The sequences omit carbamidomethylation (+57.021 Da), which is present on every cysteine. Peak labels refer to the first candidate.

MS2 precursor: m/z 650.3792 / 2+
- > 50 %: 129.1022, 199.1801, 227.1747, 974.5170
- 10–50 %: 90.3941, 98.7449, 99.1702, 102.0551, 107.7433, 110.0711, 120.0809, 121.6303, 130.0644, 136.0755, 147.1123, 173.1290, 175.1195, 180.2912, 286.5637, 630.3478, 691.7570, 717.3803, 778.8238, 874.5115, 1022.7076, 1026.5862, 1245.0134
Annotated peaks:
129.10 → y1-H2O
147.11 → y1
199.18 → a2
227.17 → b2
630.35 → y6
717.38 → y7
974.52 → y10
Candidates: {"LLVGSLSPDALSK": "90%"}
PTMs: none
Theoretical neutral mass: 1298.7446 Da
Matched intensity: 44%
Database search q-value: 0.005
Taxon: Aspergillus brasiliensis
Measured neutral mass: 1298.744 Da

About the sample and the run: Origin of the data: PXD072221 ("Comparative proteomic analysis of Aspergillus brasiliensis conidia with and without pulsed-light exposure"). Sample origin: Aspergillus brasiliensis CBS 101740. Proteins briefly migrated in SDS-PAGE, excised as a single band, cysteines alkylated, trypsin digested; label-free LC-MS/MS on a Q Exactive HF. Conditions of this sample: strain: CBS 101740; material: conidia; treatment: untreated control; dose: 0 J/cm2. The digestion used trypsin. Data were collected on Q Exactive HF.